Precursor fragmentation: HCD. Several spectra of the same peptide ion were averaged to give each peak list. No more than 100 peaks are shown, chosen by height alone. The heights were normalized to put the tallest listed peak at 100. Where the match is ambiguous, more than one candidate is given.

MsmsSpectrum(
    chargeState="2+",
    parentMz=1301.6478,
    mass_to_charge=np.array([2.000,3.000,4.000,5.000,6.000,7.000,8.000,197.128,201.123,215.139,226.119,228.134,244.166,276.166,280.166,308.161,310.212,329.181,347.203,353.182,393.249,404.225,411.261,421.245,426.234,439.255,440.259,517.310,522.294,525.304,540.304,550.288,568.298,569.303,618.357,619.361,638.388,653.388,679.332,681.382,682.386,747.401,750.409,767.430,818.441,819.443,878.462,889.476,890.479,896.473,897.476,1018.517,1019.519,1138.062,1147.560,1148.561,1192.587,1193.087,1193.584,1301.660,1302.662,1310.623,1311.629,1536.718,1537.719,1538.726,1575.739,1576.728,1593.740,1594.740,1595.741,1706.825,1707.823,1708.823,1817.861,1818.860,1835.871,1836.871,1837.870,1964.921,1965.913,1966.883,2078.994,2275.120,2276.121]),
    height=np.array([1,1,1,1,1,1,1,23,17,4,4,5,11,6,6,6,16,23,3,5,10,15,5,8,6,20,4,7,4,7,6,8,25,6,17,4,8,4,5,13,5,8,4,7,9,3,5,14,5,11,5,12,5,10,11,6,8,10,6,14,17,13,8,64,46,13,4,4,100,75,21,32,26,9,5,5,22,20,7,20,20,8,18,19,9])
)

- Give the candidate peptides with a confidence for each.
  TVQPVLEELGPEYEEAAETLGATR (99%)

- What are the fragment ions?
  1593.740 is y15; 1594.740 is y15 isotope; 1536.718 is y14; 1537.719 is y14 isotope; 1706.825 is y16; 1707.823 is y16 isotope; 568.298 is internal PVLEE; 197.128 is internal PV; 329.181 is b3; 1835.871 is y17; 1595.741 is y15 2nd isotope; 1964.921 is y18; 1965.913 is y18 isotope; 439.255 is internal PVLE; 1836.871 is y17 isotope; 201.123 is b2; 618.357 is y6; 310.212 is internal PVL; 404.225 is y4; 1301.660 is p^2+; 889.476 is y9; 681.382 is internal PVLEEL; 1310.623 is y12; 1538.726 is y14 2nd isotope; 1018.517 is y10; 1147.560 is y11; 896.473 is b8; 1193.087 is y22-H2O^2+ isotope; 818.441 is y8; 1708.823 is y16 2nd isotope; 1192.587 is y22-H2O^2+; 747.401 is y7; 1311.629 is y12 isotope; 638.388 is b6; 1837.870 is y17 2nd isotope; 525.304 is b5; 517.310 is y5; 767.430 is b7; 426.234 is b4; 1193.584 is y22-H2O^2+ 2nd isotope; 1148.561 is y11 isotope; 569.303 is internal PVLEE isotope; 276.166 is y2; 228.134 is internal VQ; 878.462 is b8-H2O; 1019.519 is y10 isotope; 890.479 is y9 isotope; 1817.861 is y17-H2O; 1818.860 is y17-H2O isotope; 682.386 is internal PVLEEL isotope; 897.476 is b8 isotope; 226.119 is internal QP; 1576.728 is y15-H2O isotope; 1575.739 is y15-H2O; 215.139 is internal TL; 750.409 is b7-NH3; 619.361 is y6 isotope; 440.259 is internal PVLE isotope; 347.203 is y3; 819.443 is y8 isotope

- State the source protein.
  Sulfate transport system permease protein CysT (cysU, P16701), residues 158 to 181.

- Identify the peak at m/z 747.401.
  At m/z 747.401 the ion is y7, which denotes the last 7 residues (ETLGATR), charge 1+.

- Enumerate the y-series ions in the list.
  y2, y3, y4, y5, y6, y7, y8, y9, y10, y11, y12, y14, y15, y16, y17 and y18.

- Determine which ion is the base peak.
  m/z 1593.740 is assigned as y15, that is, the last 15 residues (GPEYEEAAETLGATR), charge 1+.